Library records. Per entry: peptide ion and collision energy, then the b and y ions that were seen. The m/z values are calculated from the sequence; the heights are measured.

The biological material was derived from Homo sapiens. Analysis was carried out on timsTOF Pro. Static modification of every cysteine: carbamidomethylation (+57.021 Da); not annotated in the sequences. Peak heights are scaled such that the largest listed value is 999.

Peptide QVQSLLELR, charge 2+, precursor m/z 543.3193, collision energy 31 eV
288.2030 : 414 (y2) | 417.2456 : 398 (y3) | 530.3297 : 637 (y4) | 643.4138 : 573 (y5) | 730.4457 : 883 (y6) |
858.5043 : 999 (y7) | 957.5728 : 167 (y8)

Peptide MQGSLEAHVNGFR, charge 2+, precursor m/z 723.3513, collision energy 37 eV
729.3791 : 767 (y6) | 800.4162 : 676 (y7) | 929.4588 : 444 (y8) | 1186.5963 : 999 (y11) | 1314.6549 : 878 (y12)

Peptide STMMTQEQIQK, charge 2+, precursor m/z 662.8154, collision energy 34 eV
275.1714 : 336 (y2) | 320.1275 : 254 (b3) | 388.2554 : 286 (y3) | 451.1679 : 258 (b4) | 516.3140 : 245 (y4) |
645.3566 : 999 (y5) | 773.4152 : 214 (y6) | 874.4629 : 719 (y7) | 1005.5034 : 160 (y8) | 1136.5438 : 320 (y9)

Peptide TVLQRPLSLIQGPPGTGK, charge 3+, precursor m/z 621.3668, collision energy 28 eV
278.6581 : 487 (y6++) | 314.2074 : 197 (b3) | 362.2034 : 590 (y4) | 448.2716 : 268 (b8++) | 459.2562 : 200 (y5) |
504.8137 : 422 (b9++) | 556.3090 : 164 (y6) | 561.3557 : 999 (b10++) | 598.3671 : 126 (b5) | 613.3304 : 432 (y7) |
625.3850 : 226 (b11++) | 695.4199 : 164 (b6) | 710.9172 : 329 (y14++) | 741.3890 : 206 (y8) | 774.9465 : 203 (y15++) |
808.5040 : 409 (b7) | 831.4885 : 512 (y16++) | 895.5359 : 77 (b8) | 1008.6201 : 335 (b9) | 1121.7041 : 222 (b10)

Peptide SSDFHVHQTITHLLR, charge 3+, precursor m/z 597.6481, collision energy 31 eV
269.6766 : 526 (y4++) | 401.2871 : 450 (y3) | 469.7094 : 297 (b8++) | 491.2956 : 500 (y8++) | 520.2332 : 625 (b9++) |
538.3460 : 342 (y4) | 559.8251 : 837 (y9++) | 574.2256 : 347 (b5) | 576.7753 : 477 (b10++) | 609.3593 : 999 (y10++) |
639.3937 : 639 (y5) | 673.2940 : 220 (b6) | 677.8887 : 891 (y11++) | 751.4230 : 612 (y12++) | 752.4777 : 180 (y6) |
808.9126 : 405 (b14++) | 808.9364 : 171 (y13++) | 810.3529 : 364 (b7) | 852.4525 : 288 (y14++) | 853.5254 : 329 (y7) |
981.5840 : 292 (y8) | 1039.4592 : 364 (b9) | 1118.6429 : 347 (y9)

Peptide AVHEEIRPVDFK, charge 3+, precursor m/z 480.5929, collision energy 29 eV
294.1812 : 380 (y2) | 308.1717 : 669 (b3) | 409.2082 : 527 (y3) | 502.2822 : 477 (y8++) | 566.2569 : 629 (b5) |
573.7988 : 477 (b10++) | 605.3293 : 259 (y5) | 635.3329 : 999 (y10++) | 679.3409 : 370 (b6) | 684.8671 : 497 (y11++) |
835.4421 : 431 (b7) | 874.5145 : 238 (y7) | 1003.5571 : 183 (y8) | 1132.5997 : 122 (y9) | 1146.5902 : 365 (b10)